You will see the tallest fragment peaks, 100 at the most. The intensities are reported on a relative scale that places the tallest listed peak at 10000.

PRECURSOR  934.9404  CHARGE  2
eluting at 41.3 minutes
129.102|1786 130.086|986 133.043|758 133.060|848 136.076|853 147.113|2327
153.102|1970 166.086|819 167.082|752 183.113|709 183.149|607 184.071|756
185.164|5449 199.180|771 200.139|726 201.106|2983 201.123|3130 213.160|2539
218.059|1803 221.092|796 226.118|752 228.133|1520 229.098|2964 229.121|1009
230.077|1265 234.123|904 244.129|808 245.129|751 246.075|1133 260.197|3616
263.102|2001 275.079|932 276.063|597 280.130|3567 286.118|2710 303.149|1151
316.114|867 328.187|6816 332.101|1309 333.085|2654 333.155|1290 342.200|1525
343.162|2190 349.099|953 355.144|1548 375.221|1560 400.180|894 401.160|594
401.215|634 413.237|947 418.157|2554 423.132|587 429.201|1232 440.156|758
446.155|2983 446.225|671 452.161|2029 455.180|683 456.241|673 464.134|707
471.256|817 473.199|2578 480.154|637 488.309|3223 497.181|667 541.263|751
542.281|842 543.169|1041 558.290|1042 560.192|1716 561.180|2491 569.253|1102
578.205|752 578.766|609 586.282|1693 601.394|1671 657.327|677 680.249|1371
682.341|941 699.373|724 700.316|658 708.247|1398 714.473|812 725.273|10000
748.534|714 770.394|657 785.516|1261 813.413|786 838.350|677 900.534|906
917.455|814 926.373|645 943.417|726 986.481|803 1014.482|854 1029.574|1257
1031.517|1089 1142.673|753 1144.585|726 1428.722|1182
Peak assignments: 133.043: imm. C(cam), 166.086: y1, 226.118: b2-H2O, 244.129: b2, 263.102: y2-NH3, 280.130: y2, 332.101: internal-GC[+57.0215]N, 333.155: internal-NFA, 342.200: internal-DIL, 343.162: internal-NDI, 349.099: internal-MGC[+57.0215], 423.132: y3-NH3, 440.156: y3, 446.155: internal-PMGC[+57.0215], 455.180: b4-H2O, 456.241: internal-NDIL, 471.256: internal-KNDI, 473.199: b4, 480.154: y4-NH3, 497.181: y4, 558.290: a5, 560.192: internal-PMGC[+57.0215]N, 569.253: b5-NH3, 586.282: b5, 682.341: b6-NH3, 699.373: b6, 708.247: y6-NH3, 725.273: y6, 813.413: b7, 838.350: y7, 1014.482: b9-NH3, 1031.517: b9, 1144.585: b10
Possible identities:
1. DKNDILNFAIPMGC[+57.0215]NF - confident, 99%
Modified residues: carbamidomethylation on C14 | Theoretical neutral mass: 1867.8597 Da | Share of listed intensity explained: 34% | Cleavages seen: 11 of 15 | Protein match: Pyruvate kinase (PF3D7_0626800, C6KTA4) | Position in protein: 209-224 | Organism: Plasmodium falciparum | Measured neutral mass: 1867.866 Da | Termini: one end was not made by the enzyme | Order taken from the database: D1-K2, N3-D4, F8-A9, P11-M12

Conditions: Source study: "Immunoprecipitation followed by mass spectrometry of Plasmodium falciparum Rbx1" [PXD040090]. Sample from Plasmodium falciparum 3D7. Experimental condition: genotype: episomal PfRbx1-myc expression; treatment: Myc-Trap immunoprecipitation; extract: anti-Myc immunoprecipitate eluate. Protein digestion was performed with trypsin. Spectra from Q Exactive HF, fragmentation method HCD.